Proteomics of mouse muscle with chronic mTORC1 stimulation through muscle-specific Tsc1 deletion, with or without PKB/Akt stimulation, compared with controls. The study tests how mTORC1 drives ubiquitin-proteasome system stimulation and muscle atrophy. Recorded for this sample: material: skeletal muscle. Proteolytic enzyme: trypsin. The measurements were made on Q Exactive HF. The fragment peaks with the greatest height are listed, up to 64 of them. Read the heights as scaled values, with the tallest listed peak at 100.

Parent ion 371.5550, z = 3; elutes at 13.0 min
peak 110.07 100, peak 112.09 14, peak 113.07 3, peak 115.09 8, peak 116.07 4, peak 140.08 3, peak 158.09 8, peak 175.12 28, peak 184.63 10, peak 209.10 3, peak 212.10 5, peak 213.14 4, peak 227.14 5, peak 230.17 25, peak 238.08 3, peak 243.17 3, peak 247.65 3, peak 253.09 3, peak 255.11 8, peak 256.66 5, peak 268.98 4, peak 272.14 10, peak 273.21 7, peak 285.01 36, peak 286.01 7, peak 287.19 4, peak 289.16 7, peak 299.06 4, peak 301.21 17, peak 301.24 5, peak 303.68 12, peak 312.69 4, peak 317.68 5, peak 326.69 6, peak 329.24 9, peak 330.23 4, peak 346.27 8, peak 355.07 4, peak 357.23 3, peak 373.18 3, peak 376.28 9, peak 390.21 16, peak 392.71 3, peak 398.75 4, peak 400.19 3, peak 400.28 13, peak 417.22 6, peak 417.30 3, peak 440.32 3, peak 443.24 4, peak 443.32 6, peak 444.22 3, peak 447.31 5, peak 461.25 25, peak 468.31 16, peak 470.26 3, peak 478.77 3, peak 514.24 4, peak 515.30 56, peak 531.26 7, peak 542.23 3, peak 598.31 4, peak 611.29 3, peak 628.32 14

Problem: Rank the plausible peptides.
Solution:
* (+229.16)-VRPNQNR, probability 0.99

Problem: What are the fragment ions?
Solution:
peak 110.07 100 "?", peak 112.09 14 "immonium R-NH3", peak 113.07 3 "?", peak 115.09 8 "?", peak 116.07 4 "?", peak 140.08 3 "?", peak 158.09 8 "y1-NH3", peak 175.12 28 "y1", peak 184.63 10 "?", peak 209.10 3 "?", peak 212.10 5 "?", peak 213.14 4 "?", peak 227.14 5 "?", peak 230.17 25 "tag ion", peak 238.08 3 "?", peak 243.17 3 "b2++", peak 247.65 3 "?", peak 253.09 3 "?", peak 255.11 8 "?", peak 256.66 5 "?", peak 268.98 4 "?", peak 272.14 10 "y2-NH3", peak 273.21 7 "?", peak 285.01 36 "?", peak 286.01 7 "?", peak 287.19 4 "?", peak 289.16 7 "y2", peak 299.06 4 "?", peak 301.21 17 "?", peak 301.24 5 "a1", peak 303.68 12 "?", peak 312.69 4 "?", peak 317.68 5 "?", peak 326.69 6 "?", peak 329.24 9 "b1", peak 330.23 4 "?", peak 346.27 8 "?", peak 355.07 4 "?", peak 357.23 3 "?", peak 373.18 3 "?", peak 376.28 9 "?", peak 390.21 16 "?", peak 392.71 3 "y6++", peak 398.75 4 "?", peak 400.19 3 "y3-NH3", peak 400.28 13 "?", peak 417.22 6 "y3", peak 417.30 3 "?", peak 440.32 3 "?", peak 443.24 4 "?", peak 443.32 6 "?", peak 444.22 3 "?", peak 447.31 5 "?", peak 461.25 25 "?", peak 468.31 16 "b2-NH3", peak 470.26 3 "?", peak 478.77 3 "?", peak 514.24 4 "y4-NH3", peak 515.30 56 "?", peak 531.26 7 "y4", peak 542.23 3 "?", peak 598.31 4 "?", peak 611.29 3 "y5-NH3", peak 628.32 14 "y5"
Further peaks fit a co-eluting peptide: (+229.16)-AVDHATNR, 3+, precursor 371.54. Ions: 390.21 y3; 400.28 b2; 461.25 y4; 515.30 b3; 598.31 y5